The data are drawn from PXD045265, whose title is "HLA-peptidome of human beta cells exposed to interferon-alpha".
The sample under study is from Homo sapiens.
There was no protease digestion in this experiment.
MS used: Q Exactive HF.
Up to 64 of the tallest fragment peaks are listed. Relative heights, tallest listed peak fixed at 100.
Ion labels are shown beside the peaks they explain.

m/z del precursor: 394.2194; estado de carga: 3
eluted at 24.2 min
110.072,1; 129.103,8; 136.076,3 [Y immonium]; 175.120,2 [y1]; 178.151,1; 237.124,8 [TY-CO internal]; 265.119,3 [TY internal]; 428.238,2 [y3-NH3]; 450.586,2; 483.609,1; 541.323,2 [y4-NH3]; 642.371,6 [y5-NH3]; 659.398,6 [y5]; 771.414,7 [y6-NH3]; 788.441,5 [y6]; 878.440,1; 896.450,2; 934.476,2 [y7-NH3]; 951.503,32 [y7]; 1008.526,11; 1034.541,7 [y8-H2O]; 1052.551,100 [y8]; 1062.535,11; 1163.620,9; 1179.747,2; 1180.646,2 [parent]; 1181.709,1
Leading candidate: KTYETIRNR
Confidence: 99%
Mods: none
Elemental formula: C50H85N17O16
Calculated mass: 1179.6360 Da
Mass error: +0.3 ppm
Matched intensity: 79%
Cleavages seen: 5 of 8
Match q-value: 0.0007
Protein match: Calcium-dependent secretion activator 1 (CADPS, Q9ULU8)
Position in protein: 1313-1321
Protein's organism: Homo sapiens